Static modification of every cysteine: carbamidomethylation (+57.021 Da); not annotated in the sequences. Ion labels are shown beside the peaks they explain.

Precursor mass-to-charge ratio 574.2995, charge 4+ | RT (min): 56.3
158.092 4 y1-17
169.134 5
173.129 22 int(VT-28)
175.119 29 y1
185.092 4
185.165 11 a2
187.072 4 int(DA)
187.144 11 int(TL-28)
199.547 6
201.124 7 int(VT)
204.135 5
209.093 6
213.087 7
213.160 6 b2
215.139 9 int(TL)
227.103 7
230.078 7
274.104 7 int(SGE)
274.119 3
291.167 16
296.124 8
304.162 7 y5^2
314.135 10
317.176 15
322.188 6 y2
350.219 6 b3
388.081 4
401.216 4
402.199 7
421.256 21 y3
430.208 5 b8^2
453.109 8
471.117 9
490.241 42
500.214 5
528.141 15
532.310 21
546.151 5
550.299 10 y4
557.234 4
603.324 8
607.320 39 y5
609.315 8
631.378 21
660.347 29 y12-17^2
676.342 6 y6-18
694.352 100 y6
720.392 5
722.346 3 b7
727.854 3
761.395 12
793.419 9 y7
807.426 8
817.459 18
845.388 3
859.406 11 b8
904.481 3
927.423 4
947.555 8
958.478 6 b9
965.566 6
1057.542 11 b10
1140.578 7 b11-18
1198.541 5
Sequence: VLHDAEGHVVTLETVSGEVFR
Match confidence: firm, 99%
Modifications: none
Formula: C101H160N28O33
Calculated mass: 2293.1703 Da
Explained intensity: 54%
Bond coverage: 13 of 20
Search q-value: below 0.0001
Protein: Small nuclear ribonucleoprotein Sm D3 (Q4JHT3)
Organism: Schistosoma mansoni
Order not shown by the fragments: V1-L2, D4-G7, T11-T14

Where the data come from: The sample is from Schistosoma mansoni. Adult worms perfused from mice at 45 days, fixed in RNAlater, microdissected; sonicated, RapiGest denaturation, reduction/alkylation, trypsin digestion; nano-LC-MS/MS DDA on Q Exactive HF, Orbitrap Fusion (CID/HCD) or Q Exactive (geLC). Conditions of this sample: material: esophageal fragment; time: adult, 45 days after mouse infection. The proteins were cleaved with trypsin.